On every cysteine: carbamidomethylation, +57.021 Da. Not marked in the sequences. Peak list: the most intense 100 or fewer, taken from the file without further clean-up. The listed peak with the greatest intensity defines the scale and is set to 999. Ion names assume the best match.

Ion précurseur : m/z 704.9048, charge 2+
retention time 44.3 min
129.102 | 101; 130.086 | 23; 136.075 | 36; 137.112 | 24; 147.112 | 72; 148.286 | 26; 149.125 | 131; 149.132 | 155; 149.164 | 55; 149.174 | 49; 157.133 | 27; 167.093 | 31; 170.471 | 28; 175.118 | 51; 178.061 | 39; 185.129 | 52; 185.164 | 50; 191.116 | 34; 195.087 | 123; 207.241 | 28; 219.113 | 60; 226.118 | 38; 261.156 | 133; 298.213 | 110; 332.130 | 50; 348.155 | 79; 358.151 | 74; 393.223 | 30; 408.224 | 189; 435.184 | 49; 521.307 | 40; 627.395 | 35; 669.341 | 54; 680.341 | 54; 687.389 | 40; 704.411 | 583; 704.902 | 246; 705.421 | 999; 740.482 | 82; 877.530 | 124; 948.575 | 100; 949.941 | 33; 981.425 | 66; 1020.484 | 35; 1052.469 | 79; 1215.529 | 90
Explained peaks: [(129.102, "y1-H2O"), (130.086, "y1-NH3"), (147.112, "y1"), (191.116, "a2"), (219.113, "b2"), (348.155, "b3"), (627.395, "y5"), (669.341, "b6"), (704.902, "p²⁺"), (740.482, "y6"), (877.530, "y7"), (948.575, "y8")]
Best match: FAELAHLVRPQK
How sure: 99%
Competing matches: none found
Modifications: none
Elemental formula: C65H105N19O16
Calculated mass: 1407.7987 Da
Explained intensity: 22%
Cleavages seen: 7 of 11
Protein match: Huntingtin (HTT, P42858)
Measured neutral mass: 1407.795 Da
Order not shown by the fragments: F1-A2, V8-Q11

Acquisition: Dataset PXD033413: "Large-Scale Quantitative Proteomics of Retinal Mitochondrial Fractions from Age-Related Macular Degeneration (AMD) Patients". Sample from Homo sapiens. Experimental condition: material: retinal pigment epithelium, organelle-enriched fraction; clinical group: early AMD (Minnesota Grading System stage 2). For digestion, trypsin was used. Mass spectrometer: Orbitrap Fusion Lumos.